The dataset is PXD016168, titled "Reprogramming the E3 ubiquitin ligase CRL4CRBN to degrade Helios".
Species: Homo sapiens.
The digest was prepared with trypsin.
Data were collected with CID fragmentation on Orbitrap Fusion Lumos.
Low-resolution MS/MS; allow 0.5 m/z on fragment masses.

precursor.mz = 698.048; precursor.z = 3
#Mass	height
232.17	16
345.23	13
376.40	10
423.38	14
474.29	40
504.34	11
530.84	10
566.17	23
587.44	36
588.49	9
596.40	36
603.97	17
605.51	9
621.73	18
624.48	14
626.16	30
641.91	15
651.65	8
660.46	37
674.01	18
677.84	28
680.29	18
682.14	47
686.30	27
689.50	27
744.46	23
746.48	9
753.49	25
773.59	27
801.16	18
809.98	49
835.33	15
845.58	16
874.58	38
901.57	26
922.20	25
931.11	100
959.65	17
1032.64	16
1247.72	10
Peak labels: y(2) at 232.17; y(3) at 345.23; b(6)^2 at 423.38; y(4) at 474.29; b(8)^2 at 530.84; y(5) at 587.44; b(9)^2 at 596.40; y(11)^2 at 624.48; b(10)^2 at 660.46; y(12)^2 at 674.01; b(5) at 746.48; y(7) at 773.59; b(13)-18^2 at 801.16; b(13)^2 at 809.98; b(6) at 845.58; b(14)^2 at 874.58; y(8) at 901.57; b(15)-18^2 at 922.20; b(15)^2 at 931.11; b(16)^2 at 959.65; y(9) at 1032.64; y(11) at 1247.72
Possible sequences:
#1 K(+229.16)TESAVSQMQSVIELGR (very likely, 85%)
#2 (+229.16)-KTESAVSQMQSVIELGR (long shot, 10%)
PTMs: a TMT 6/10/11-plex tag on K1
Formula: C85[13C]4H155N24[15N]O30S
Monoisotopic mass: 2091.1197 Da
Share of listed intensity explained: 62%
Bond coverage: 10 of 16
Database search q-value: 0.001
Taxon: Homo sapiens
Observed mass: 2091.122 Da
Residues the ladder does not order: K1-A5, S7-Q8, S11-V12